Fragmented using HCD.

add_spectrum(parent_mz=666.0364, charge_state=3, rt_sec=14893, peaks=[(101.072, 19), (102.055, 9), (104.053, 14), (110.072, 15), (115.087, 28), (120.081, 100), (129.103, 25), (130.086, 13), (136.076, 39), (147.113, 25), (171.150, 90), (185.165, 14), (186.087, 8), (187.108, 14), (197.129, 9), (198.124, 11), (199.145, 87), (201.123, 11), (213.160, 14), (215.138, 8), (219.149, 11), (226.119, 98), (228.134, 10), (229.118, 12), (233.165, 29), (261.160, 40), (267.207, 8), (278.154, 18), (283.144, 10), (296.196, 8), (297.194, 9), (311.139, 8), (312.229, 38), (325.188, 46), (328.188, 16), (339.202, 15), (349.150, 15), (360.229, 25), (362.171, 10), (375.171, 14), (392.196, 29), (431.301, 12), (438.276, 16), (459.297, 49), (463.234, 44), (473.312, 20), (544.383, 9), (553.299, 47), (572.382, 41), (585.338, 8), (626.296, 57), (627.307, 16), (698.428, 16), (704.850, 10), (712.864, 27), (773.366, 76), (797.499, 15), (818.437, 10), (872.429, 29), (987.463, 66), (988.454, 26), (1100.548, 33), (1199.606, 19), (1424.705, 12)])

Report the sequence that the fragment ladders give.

Precursor at m/z 666.0364 and 3+, hence neutral mass 1995.087 Da.

The y-ion series, read from the C-terminus, with a start of 19.018 (water plus a proton):
y1 147.113: +128.095 = K
y2 278.154: +131.041 = M
y3 392.196: +114.042 = N
y4 463.234: +71.038 = A
y5 626.296: +163.062 = Y
y6 773.366: +147.070 = F
y7 872.429: +99.063 = V
y8 987.463: +115.034 = D
y9 1100.548: +113.085 = L/I
y10 1199.606: +99.058 = V
Going from the last y ion to the whole peptide (MH+): 796.49 = an unassigned stretch

Stepping through the b ions from the N-terminus, beginning from a proton (1.007):
b2 199.145: +198.138 = perhaps V + V
b3 312.229: +113.084 = L/I
b4 459.297: +147.068 = F
b5 572.382: +113.085 = L/I
b7 797.499: +225.117 = a gap that fits P + Q (order open)

Result: [gap 198.138]LFL[gap 225.117]VLDVFYANMK, incomplete where a mass is shown. Read L as L or I.

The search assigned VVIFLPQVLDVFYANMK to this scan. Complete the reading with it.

198.138 Da is VV, whose residues add up to 198.137.
225.117 Da is PQ, whose residues add up to 225.111.
Total: 1995.090 Da calculated, 1995.087 Da from the precursor.

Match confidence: confident
Identified fragments: imm. Q 101.072 | imm. M 104.053 | imm. F 120.081 | y1-H2O+ 129.103 | y1-NH3+ 130.086 | imm. Y 136.076 | y1+ 147.113 | a2+ 171.150 | int. VI-CO 185.165 | int. AN 186.087 | int. PQ-CO 198.124 | b2+ 199.145 | int. LD-CO 201.123 | int. VI 213.160 | int. PQ 226.119 | int. QV 228.134 | int. LD 229.118 | int. IF-CO 233.165 | int. IF 261.160 | y2+ 278.154 | int. FY-CO 283.144 | int. FY 311.139 | b3+ 312.229 | int. PQV 325.188 | int. VLD 328.188 | int. LPQ 339.202 | int. YAN 349.150 | int. VIF 360.229 | int. DVF 362.171 | y3-NH3+ 375.171 | y3+ 392.196 | a4+ 431.301 | b4+ 459.297 | y4+ 463.234 | int. VIFL 473.312 | a5+ 544.383 | int. PQVLD 553.299 | b5+ 572.382 | y5+ 626.296 | y12++ 712.864 | y6+ 773.366 | b7+ 797.499 | y7+ 872.429 | y8+ 987.463 | y9+ 1100.548 | y10+ 1199.606